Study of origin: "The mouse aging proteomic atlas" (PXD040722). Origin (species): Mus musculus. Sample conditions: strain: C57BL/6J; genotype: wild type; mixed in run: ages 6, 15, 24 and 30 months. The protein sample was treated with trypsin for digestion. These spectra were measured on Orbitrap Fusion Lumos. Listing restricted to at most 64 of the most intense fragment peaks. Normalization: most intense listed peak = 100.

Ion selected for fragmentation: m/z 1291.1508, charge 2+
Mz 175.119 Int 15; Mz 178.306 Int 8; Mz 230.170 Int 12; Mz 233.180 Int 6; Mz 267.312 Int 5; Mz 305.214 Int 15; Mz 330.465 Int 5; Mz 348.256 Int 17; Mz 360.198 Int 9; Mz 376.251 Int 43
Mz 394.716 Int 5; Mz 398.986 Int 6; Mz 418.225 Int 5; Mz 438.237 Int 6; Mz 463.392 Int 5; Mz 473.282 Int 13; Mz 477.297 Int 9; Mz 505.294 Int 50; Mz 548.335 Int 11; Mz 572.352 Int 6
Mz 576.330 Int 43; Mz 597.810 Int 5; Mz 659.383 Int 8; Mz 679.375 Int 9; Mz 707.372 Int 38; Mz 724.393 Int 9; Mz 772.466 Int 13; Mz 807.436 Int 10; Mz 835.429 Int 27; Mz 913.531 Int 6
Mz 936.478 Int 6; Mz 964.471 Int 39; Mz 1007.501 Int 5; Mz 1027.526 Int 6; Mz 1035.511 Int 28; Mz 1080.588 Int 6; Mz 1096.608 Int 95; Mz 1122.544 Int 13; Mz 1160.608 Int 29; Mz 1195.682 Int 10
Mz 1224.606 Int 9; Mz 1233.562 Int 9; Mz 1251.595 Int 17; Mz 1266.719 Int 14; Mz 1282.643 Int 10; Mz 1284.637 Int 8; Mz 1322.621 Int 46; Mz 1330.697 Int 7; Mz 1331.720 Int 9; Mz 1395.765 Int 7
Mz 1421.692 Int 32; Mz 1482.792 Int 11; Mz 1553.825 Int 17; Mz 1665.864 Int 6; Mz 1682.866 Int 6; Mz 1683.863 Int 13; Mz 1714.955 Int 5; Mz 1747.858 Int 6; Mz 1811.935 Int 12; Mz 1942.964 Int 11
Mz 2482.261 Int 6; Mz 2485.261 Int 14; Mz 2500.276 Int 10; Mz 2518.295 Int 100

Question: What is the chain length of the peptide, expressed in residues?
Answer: Residues: 22.

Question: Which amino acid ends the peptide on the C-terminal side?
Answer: Residue: arginine (R).

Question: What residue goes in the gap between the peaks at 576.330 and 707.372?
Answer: The gap is 131.042, which matches methionine (M), residue mass 131.040.

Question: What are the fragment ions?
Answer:
1096.608 → y11-CH4SO
505.294 → b2
1322.621 → b10
376.251 → b1
576.330 → b3
964.471 → b6
707.372 → b4
1421.692 → b11
1160.608 → y11
1035.511 → b7
835.429 → b5
348.256 → a1
1553.825 → y16-CH4SO
305.214 → whole tag
175.119 → y1
1266.719 → y13-CH4SO
1122.544 → b8
772.466 → y7
473.282 → y4
1482.792 → y15-CH4SO
548.335 → a3
1282.643 → p-NH3^2+
807.436 → a5
1195.682 → y12-CH4SO
477.297 → a2
1233.562 → b9-H2O
360.198 → y3
679.375 → a4
659.383 → y6
1395.765 → y14-CH4SO
936.478 → a6
572.352 → y5
1682.866 → y17-CH4SO

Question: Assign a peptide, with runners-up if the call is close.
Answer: [TMTpro]-AEAMQEASEAVPSGM[Oxidation]LSVLGQR
Reliability: firm